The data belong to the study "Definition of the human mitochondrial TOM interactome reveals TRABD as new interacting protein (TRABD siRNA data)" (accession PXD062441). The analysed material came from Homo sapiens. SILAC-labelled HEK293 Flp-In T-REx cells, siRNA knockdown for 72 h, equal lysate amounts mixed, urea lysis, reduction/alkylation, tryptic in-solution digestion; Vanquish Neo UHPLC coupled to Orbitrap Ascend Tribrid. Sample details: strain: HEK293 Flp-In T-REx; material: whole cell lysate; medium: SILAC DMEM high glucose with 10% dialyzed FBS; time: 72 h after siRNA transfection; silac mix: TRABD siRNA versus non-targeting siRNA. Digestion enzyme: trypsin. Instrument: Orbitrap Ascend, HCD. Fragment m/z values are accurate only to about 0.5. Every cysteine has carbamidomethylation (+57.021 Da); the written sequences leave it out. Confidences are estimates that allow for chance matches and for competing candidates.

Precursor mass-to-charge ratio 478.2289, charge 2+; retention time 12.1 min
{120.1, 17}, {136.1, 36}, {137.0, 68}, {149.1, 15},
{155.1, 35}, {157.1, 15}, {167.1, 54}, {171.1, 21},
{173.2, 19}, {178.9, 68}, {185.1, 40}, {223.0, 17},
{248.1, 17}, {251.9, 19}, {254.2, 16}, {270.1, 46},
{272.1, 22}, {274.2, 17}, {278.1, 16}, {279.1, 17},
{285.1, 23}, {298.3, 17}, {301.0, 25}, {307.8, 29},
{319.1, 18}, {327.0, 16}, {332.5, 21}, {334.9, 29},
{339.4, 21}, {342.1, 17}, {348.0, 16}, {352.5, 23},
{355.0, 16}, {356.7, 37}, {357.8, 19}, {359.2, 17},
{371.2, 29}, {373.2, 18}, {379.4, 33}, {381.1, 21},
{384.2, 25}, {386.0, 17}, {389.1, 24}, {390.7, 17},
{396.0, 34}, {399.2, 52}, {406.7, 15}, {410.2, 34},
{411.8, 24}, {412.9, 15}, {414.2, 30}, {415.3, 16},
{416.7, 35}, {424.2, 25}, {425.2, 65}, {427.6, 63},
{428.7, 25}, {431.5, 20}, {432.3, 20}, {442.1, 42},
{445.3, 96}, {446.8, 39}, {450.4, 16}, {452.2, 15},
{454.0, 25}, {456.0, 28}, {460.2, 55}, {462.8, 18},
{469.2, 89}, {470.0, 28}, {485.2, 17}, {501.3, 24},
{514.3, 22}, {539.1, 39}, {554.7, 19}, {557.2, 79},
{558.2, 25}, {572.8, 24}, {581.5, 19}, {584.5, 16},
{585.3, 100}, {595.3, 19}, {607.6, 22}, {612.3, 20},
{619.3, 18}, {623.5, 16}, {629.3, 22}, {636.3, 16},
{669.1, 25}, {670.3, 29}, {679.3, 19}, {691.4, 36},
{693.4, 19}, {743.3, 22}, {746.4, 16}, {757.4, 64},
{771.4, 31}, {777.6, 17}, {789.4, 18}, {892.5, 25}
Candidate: R(+10.01)CDDLTR(+10.01)
Reliability: near certain
Other contenders: -
Chemical formula: C23[13C]12H62N6[15N]8O14S; Calculated monoisotopic mass: 954.4456 Da; Precursor mass error: -2.5 ppm; Bond coverage: 6 of 6; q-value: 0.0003; From protein: Probable ATP-dependent RNA helicase DDX17 (DDX17, Q92841); Organism: Homo sapiens
Peak assignments: 167.1 y1-H2O; 185.1 y1; 327.0 b2; 399.2 y3; 414.2 a3; 424.2 b3-H2O; 425.2 b3-NH3; 442.1 b3; 469.2 precursor-H2O^2; 514.3 y4; 557.2 b4; 558.2 b4 M+1; 629.3 y5; 670.3 b5; 771.4 b6; 789.4 y6